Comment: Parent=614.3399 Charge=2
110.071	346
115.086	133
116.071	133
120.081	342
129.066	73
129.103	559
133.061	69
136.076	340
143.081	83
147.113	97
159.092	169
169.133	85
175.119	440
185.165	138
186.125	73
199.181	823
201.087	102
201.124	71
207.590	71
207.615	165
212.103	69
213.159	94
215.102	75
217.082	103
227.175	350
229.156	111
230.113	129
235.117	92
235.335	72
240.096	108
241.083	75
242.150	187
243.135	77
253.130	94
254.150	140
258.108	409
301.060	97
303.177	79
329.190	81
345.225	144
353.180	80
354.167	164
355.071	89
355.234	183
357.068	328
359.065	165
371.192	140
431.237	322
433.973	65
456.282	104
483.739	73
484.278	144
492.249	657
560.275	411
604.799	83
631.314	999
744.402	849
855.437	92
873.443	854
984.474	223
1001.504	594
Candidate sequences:
* LLQEIAEQQR (99%)
Mass error: +2.7 ppm; Bonds covered: 8 of 9; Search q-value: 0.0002; Residues the ladder does not order: none
Explained peaks: y1 +R (175.119), y2 +Q (303.177), y3 +Q (431.237), y4 +E (560.275), y5 +A (631.314), y6 +I (744.402), y7 +E (873.443), y8 +Q (1001.504), b2 +LL (227.175), b3 +Q (355.234), b4 +E (484.278), y7-H2O (855.437), y8-NH3 (984.474), y8-H2O++ (492.249), a2 (199.181), a4 (456.282), internal AE (201.087), internal QE-CO (230.113), internal QE-H2O (240.096), internal LQ (242.150), internal EI (243.135), internal QE (258.108), internal LQE-H2O (353.180), internal LQE (371.192)

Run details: Cleavage enzyme: trypsin. Instrument used: Q Exactive. Fragmentation used: HCD.